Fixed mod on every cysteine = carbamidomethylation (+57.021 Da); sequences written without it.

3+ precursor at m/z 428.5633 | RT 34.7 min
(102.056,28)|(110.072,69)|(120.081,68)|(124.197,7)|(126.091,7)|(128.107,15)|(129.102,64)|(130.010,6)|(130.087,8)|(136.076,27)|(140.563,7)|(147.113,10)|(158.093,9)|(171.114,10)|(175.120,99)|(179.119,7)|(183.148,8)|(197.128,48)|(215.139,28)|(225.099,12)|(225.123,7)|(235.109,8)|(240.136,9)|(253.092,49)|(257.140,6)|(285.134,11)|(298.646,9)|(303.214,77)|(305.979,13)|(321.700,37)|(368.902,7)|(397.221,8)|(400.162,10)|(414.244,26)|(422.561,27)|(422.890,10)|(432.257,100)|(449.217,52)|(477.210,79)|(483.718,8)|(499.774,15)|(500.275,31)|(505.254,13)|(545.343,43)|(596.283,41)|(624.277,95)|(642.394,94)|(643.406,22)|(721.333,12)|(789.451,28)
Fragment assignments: 175.120 y1+, 303.214 y2+, 432.257 y3+, 545.343 y4+, 642.394 y5+, 321.700 y5++, 158.093 y1-NH3+, 414.244 y3-H2O+, 225.123 b2-H2O+, 477.210 b4-H2O+, 624.277 b5-H2O+, 721.333 b6-H2O+, 102.056 a1+, 215.139 a2+, 422.561 parent-H2O+++, 422.890 parent-NH3+++, 225.099 internal DH-CO, 253.092 internal DH, 257.140 internal HF-CO, 285.134 internal HF, 400.162 internal DHF, 110.072 imm(H), 120.081 imm(F)
Putative IDs:
- ELDHFPLEKR, probability 0.99
Modifications: none
Elemental formula: C58H90N16O17
Mass error: +0.8 ppm
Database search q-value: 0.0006
Organism: Homo sapiens
Precursor neutral mass: 1282.668 Da
Order not fixed by the main ion series: E1-F5

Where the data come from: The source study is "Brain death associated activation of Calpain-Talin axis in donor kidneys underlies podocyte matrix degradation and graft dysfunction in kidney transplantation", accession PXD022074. The sample under study is from Homo sapiens. Sample conditions: run type: fraction series; material: kidney cortex biopsy, pooled; fraction: gel slice 15. Proteolysis: trypsin. MS instrument: Q Exactive HF.